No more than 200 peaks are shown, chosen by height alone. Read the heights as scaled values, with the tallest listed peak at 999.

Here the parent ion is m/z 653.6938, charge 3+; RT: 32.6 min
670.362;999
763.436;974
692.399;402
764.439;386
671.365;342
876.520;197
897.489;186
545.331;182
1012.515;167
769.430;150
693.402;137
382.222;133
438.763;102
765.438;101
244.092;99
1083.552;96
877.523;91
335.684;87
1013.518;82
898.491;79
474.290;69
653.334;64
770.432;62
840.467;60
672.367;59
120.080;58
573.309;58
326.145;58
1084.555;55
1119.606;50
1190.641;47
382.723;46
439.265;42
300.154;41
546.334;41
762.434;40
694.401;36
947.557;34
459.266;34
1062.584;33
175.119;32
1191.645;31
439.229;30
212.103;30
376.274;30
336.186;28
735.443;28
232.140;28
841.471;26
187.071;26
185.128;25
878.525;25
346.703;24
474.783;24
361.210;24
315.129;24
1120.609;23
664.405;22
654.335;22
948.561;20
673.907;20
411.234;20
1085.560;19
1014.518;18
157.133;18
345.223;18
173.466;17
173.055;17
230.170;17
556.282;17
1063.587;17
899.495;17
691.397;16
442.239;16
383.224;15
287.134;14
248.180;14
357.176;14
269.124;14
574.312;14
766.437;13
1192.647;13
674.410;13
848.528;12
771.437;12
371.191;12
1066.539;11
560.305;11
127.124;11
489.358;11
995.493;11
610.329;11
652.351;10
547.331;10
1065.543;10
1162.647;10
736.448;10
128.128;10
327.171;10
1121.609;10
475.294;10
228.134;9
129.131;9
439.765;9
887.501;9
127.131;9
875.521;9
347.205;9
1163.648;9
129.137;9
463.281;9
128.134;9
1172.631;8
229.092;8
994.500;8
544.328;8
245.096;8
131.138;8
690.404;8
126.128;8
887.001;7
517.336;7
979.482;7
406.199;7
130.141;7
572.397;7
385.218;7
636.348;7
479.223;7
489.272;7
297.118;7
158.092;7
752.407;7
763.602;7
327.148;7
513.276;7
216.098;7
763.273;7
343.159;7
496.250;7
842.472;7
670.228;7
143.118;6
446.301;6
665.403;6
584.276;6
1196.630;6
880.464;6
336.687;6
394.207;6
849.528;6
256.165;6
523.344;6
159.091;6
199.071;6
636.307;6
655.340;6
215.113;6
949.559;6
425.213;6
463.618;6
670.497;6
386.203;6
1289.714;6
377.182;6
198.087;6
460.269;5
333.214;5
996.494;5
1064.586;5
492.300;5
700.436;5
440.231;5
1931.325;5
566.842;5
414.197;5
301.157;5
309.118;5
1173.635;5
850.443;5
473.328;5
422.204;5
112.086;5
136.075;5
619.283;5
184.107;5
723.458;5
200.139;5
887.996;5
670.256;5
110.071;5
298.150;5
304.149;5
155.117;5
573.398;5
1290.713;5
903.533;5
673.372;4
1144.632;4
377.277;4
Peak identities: 670.362 y6, 763.436 b5, 692.399 b4, 764.439 b5+i, 671.365 y6+i, 876.520 b6, 897.489 y9, 545.331 b3, 1012.515 y10, 769.430 y7, 693.402 b4+i, 765.438 b5+2i, 244.092 internal-ADG, 1083.552 y11, 877.523 b6+i, 335.684 y6^2, 1013.518 y10+i, 898.491 y9+i, 474.290 b2, 770.432 y7+i, 840.467 y8, 672.367 y6+2i, 120.080 immonium F, 573.309 y5, 326.145 internal-PNN, 1084.555 y11+i, 1119.606 b9, 1190.641 b10, 300.154 internal-IAD, 546.334 b3+i, 694.401 b4+2i, 947.557 b7, 459.266 y4, 1062.584 b8, 175.119 y1, 1191.645 b10+i, 439.229 internal-PNNI, 212.103 internal-PN, 336.186 y6^2+i, 735.443 a5, 232.140 y2, 841.471 y8+i, 187.071 internal-AD, 185.128 internal-LA, 878.525 b6+2i, 361.210 b1, 315.129 internal-ADGA, 1120.609 b9+i, 664.405 a4, 948.561 b7+i, 1085.560 y11+2i, 1014.518 y10+2i, 157.133 internal-LA-CO, 345.223 y3, 173.055 internal-DG, 230.170 tag ion, 556.282 y5-NH3, 1063.587 b8+i, 899.495 y9+2i, 442.239 y4-NH3, 357.176 internal-IADG, 574.312 y5+i, 766.437 b5+3i, 1192.647 b10+2i, 848.528 a6, 771.437 y7+2i, 371.191 internal-AIAD, 1066.539 y11-H2O+i, 127.124 reporter, 995.493 y10-NH3, 1065.543 y11-H2O, 1162.647 a10, 736.448 a5+i, 128.128 reporter, 327.171 y6-NH3^2, 1121.609 b9+2i, 475.294 b2+i, 228.134 internal-NI, 129.131 reporter, 127.131 reporter, 1163.648 a10+i, 129.137 reporter, 128.134 reporter, 1172.631 b10-H2O, 229.092 internal-NN, 994.500 y10-H2O, 245.096 internal-ADG+i, 131.138 reporter, 126.128 reporter, 517.336 a3, 130.141 reporter, 385.218 y7^2, 158.092 y1-NH3, 752.407 y7-NH3, 327.148 internal-PNN+i, 343.159 internal-DGAV, 496.250 internal-PNNIG, 842.472 y8+2i, 446.301 a2, 665.403 a4+i, 1196.630 y12, 880.464 y9-NH3, 336.687 y6^2+2i, 849.528 a6+i, 256.165 internal-AIA, 215.113 y2-NH3, 949.559 b7+2i, 425.213 internal-VPNN, 1289.714 b11, 460.269 y4+i, 333.214 a1, 996.494 y10-NH3+i, 1064.586 b8+2i, 440.231 internal-PNNI+i, 301.157 internal-IAD+i, 1173.635 b10-H2O+i, 112.086 immonium R-NH3, 184.107 internal-PN-CO, 200.139 internal-NI-CO, 1290.713 b11+i, 673.372 y6+3i
Best hit: [TMT6plex]-MLAFAIADGAVPNNIGR
P(correct): 99%
Lower-ranked matches: -
Error: -0.8 ppm
Explained intensity: 86%
Bonds covered: 16 of 16
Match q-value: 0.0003
Protein match: Alanine--tRNA ligase (ALA1, G0SF58)
Residues: 451-467
Species: Chaetomium thermophilum
Observed mass: 1958.060 Da
Residues whose order the peaks leave open: none

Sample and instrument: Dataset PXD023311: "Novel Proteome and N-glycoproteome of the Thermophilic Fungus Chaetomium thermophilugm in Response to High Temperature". The sample originates from Thermochaetoides thermophila. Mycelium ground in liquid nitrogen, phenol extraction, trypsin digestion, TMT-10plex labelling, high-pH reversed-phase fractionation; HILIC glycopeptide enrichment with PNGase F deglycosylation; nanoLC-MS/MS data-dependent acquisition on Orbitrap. Conditions of this sample: strain: CGMCC 3.17990; material: mycelium; medium: CCM medium; time: 3 days growth; temperature: 30, 50 and 55 °C mixed in one TMT set; fraction: 8. Digested with trypsin. The instrument in this experiment was Q Exactive Plus; ions were fragmented by HCD.